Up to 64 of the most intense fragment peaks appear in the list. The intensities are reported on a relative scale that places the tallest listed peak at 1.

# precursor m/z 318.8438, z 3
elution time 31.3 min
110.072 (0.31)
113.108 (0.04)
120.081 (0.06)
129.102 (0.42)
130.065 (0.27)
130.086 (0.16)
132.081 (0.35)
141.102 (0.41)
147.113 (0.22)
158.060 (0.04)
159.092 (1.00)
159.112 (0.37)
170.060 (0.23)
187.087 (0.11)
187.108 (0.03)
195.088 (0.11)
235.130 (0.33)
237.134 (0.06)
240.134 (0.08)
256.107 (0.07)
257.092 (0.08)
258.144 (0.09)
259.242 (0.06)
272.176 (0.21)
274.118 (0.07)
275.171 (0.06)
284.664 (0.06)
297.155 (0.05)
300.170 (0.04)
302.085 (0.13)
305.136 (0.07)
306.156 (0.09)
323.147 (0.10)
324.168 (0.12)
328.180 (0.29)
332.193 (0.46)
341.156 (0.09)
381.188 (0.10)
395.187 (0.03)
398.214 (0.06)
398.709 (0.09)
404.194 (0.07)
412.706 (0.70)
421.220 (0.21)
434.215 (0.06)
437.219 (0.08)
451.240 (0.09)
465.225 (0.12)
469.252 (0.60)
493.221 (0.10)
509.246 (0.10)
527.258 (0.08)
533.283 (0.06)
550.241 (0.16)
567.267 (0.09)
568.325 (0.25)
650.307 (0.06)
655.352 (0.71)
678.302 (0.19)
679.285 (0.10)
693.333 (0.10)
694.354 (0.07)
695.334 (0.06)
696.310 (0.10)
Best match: LWSVHGQK
Estimated confidence: almost certain, 99%
Modifications: none; Elemental formula: C44H67N13O11; Calculated mass: 953.5083 Da; Cleavages seen: 7 of 7; Protein: Cell division control protein 45 homolog (CDC45, O75419); Residues: 302-309; Order taken from the database: none
Annotation:
110.072 (0.31) = imm H
113.108 (0.04) = unassigned
120.081 (0.06) = unassigned
129.102 (0.42) = y1-H2O
130.065 (0.27) = unassigned
130.086 (0.16) = y1-NH3
132.081 (0.35) = unassigned
141.102 (0.41) = unassigned
147.113 (0.22) = y1
158.060 (0.04) = unassigned
159.092 (1.00) = imm W
159.112 (0.37) = int. SV-CO
170.060 (0.23) = unassigned
187.087 (0.11) = unassigned
187.108 (0.03) = int. SV
195.088 (0.11) = int. HG
235.130 (0.33) = y4++
237.134 (0.06) = int. VH
240.134 (0.08) = unassigned
256.107 (0.07) = int. WS-H2O
257.092 (0.08) = unassigned
258.144 (0.09) = y2-NH3
259.242 (0.06) = unassigned
272.176 (0.21) = a2
274.118 (0.07) = int. WS
275.171 (0.06) = y2
284.664 (0.06) = y5++
297.155 (0.05) = unassigned
300.170 (0.04) = b2
302.085 (0.13) = unassigned
305.136 (0.07) = unassigned
306.156 (0.09) = int. SVH-H2O
323.147 (0.10) = int. HGQ
324.168 (0.12) = int. SVH
328.180 (0.29) = y6++
332.193 (0.46) = y3
341.156 (0.09) = unassigned
381.188 (0.10) = int. SVHG
395.187 (0.03) = unassigned
398.214 (0.06) = unassigned
398.709 (0.09) = unassigned
404.194 (0.07) = unassigned
412.706 (0.70) = y7-NH3++
421.220 (0.21) = y7++
434.215 (0.06) = unassigned
437.219 (0.08) = unassigned
451.240 (0.09) = y4-H2O
465.225 (0.12) = unassigned
469.252 (0.60) = y4
493.221 (0.10) = unassigned
509.246 (0.10) = unassigned
527.258 (0.08) = unassigned
533.283 (0.06) = unassigned
550.241 (0.16) = unassigned
567.267 (0.09) = unassigned
568.325 (0.25) = y5
650.307 (0.06) = unassigned
655.352 (0.71) = y6
678.302 (0.19) = unassigned
679.285 (0.10) = unassigned
693.333 (0.10) = unassigned
694.354 (0.07) = unassigned
695.334 (0.06) = unassigned
696.310 (0.10) = unassigned

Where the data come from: Taxon: Homo sapiens. Protease used: trypsin. MS/MS fragmentation: HCD.